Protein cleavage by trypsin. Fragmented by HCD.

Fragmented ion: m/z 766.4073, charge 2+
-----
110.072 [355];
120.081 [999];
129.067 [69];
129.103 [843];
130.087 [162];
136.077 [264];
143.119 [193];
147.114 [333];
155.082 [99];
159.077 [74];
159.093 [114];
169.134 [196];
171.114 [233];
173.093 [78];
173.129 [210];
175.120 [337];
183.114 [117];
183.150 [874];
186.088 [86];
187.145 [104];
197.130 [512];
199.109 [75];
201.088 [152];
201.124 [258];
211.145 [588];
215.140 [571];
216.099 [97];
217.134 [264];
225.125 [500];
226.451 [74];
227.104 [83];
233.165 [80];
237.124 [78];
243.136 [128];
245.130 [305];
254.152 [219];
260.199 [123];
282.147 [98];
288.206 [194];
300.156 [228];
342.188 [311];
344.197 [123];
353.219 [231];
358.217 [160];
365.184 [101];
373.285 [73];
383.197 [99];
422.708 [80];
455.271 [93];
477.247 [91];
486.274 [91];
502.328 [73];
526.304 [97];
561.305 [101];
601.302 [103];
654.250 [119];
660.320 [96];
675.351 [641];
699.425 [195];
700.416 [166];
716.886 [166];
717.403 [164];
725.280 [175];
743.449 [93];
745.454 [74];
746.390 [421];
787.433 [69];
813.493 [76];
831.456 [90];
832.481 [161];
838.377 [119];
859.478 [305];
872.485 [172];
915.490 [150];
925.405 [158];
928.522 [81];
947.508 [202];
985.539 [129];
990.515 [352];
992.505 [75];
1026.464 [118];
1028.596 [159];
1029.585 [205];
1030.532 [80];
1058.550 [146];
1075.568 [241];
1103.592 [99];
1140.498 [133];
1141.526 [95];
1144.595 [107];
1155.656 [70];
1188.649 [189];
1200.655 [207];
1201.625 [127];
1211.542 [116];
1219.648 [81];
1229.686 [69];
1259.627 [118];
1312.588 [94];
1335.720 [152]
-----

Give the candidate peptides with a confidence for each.
ISMPIMIAPTAMQK (confidence 0.99)

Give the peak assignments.
ion	m/z
y1-18	129.103
y6	675.351
y7	746.390
y9	990.515
y1	147.114
y8	859.478
b2	201.124
a2	173.129
y11	1200.655
y1-17	130.087
b2-18	183.114
y7-17(2+)	365.184
y10	1103.592
y4	477.247
Likely co-fragmented peptide: VPFLQDSATAELLK [z=2] - b2 197.130, y2 260.199, b3 344.197, y3 373.285, y4 502.328, y7 745.454, y8 832.481, y9 947.508, b10 1030.532, y10 1075.568, y11 1188.649, y12 1335.720